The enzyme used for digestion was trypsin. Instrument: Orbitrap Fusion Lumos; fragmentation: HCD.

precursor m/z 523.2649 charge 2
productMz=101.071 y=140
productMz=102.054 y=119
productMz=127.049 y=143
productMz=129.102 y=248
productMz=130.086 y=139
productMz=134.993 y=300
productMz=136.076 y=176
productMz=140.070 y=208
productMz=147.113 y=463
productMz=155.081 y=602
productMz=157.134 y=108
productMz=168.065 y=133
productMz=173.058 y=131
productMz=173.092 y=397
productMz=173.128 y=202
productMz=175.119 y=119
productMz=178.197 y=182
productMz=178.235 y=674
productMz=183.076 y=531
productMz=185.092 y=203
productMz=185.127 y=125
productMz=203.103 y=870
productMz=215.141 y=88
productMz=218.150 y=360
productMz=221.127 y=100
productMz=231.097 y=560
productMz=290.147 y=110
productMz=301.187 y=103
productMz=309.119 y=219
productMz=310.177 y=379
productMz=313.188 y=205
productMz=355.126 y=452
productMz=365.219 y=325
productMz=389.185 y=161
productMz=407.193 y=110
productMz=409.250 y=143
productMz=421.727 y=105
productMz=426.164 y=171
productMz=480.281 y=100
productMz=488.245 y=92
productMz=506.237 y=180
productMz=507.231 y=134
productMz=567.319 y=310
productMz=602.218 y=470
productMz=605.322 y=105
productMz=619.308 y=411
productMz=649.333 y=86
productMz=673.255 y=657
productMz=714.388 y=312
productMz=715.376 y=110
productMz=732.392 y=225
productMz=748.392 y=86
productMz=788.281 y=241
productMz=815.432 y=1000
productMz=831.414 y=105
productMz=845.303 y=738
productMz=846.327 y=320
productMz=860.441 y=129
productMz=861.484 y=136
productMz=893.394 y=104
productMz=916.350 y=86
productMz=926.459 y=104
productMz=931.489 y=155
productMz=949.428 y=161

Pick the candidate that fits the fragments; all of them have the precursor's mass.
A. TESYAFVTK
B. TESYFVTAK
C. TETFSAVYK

The peptide is TETFSAVYK (C). Compare the matched b and y ions: 3 for A, 4 for B and 8 for C.

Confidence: 0.99
Peak annotations: 815.432 -> y7 | 203.103 -> a2 | 231.097 -> b2 | 147.113 -> y1 | 310.177 -> y2 | 714.388 -> y6 | 567.319 -> y5 | 129.102 -> y1-18 | 136.076 -> imm(Y) | 409.250 -> y3 | 130.086 -> y1-17 | 102.054 -> imm(E) | 407.193 -> internal TFSA | 926.459 -> y8-18 | 480.281 -> y4